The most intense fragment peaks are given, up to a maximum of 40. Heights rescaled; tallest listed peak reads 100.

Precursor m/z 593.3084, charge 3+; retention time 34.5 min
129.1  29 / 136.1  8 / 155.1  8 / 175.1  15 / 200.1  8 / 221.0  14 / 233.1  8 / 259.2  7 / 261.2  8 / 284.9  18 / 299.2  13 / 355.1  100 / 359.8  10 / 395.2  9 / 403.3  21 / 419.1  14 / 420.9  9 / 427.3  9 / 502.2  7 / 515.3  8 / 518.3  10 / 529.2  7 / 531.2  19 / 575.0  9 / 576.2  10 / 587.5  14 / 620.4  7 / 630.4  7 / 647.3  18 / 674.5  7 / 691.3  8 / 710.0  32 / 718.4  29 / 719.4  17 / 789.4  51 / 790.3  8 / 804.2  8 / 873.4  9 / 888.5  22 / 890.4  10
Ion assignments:
403.3	y4
518.3	y5 +D
647.3	y6 +E
718.4	y7 +A
359.8	y7(2+)
789.4	y8 +A
395.2	y8(2+)
888.5	y9 +V
710.0	y14(2+)
804.2	y16(2+) +ST
259.2	b2 +[+43.0058]-KS
620.4	b5 +TPY
691.3	b6 +A
890.4	b8 +AQ
531.2	b10(2+) +VA
129.1	y1-18
873.4	b8-17
587.5	parent-18(3+)
136.1	imm(Y)
719.4	y7 13C
790.3	y8 13C
Shortlist:
- [+43.0058]-KSTPYAAQVAAEDAGKK (0.85)
Formula: C76H124N22O27
Theoretical neutral mass: 1776.9006 Da
Bond coverage: 11 of 16
Order taken from the database: P4-Y5, A7-Q8, A14-K17

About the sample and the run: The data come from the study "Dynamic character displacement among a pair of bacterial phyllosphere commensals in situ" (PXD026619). The study's record names Rhizobium sp. Leaf68 and Sphingomonas sp. Leaf257. Proteins were subjected to digestion with trypsin. Fragmentation: HCD; instrument: Orbitrap Fusion. Fragment masses are of low resolution, good to about 0.5 m/z.